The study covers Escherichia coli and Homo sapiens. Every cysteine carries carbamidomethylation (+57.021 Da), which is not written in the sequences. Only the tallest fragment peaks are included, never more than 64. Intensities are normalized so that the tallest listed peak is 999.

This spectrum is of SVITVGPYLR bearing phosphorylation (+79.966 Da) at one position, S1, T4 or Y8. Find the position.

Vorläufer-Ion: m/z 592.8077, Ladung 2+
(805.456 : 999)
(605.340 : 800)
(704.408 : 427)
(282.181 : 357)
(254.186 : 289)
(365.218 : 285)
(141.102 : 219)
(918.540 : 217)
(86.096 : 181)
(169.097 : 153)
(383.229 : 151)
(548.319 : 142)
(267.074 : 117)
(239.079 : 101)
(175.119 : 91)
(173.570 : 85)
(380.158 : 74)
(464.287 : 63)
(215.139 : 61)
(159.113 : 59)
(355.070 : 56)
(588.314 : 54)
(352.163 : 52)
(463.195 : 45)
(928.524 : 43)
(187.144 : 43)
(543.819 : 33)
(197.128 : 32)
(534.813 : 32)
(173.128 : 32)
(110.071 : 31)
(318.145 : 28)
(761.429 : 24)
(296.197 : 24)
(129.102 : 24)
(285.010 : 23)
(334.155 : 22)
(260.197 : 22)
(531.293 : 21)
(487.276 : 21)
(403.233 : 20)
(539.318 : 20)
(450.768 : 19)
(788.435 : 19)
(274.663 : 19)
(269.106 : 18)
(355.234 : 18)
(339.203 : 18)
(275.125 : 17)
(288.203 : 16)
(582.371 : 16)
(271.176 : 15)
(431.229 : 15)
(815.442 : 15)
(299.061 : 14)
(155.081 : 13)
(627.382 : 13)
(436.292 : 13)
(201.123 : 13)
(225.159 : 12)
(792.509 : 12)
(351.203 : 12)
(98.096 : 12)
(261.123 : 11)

Assigned site S1: S[Phospho]VITVGPYLR. S1 fits b2 at 267.074, y7 at 805.456 and y8 at 918.540; the alternative, T4, fails to. A modification at S1 accounts for y5 at 605.340, y6 at 704.408 and y7 at 805.456, whereas one at Y8 does not.

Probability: 0.99
Ion assignments:
86.10  L/I immonium
155.08  internal-GP
169.10  b2-98
173.13  internal-TV-28
175.12  y1
187.14  internal-IT-28
197.13  internal-IT-18
201.12  internal-TV
215.14  internal-IT
239.08  a2
261.12  internal-PY
267.07  b2
271.18  y2-17
282.18  b3-98
288.20  y2
318.15  internal-GPY
352.16  a3
380.16  b3
383.23  b4-98
403.23  y7(2+)
431.23  internal-GPYL
450.77  y8-18(2+)
463.20  b4-18
531.29  y4-17
539.32  b6-98
543.82  p-98(2+)
548.32  y4
588.31  y5-17
605.34  y5
704.41  y6
788.44  y7-17
805.46  y7
918.54  y8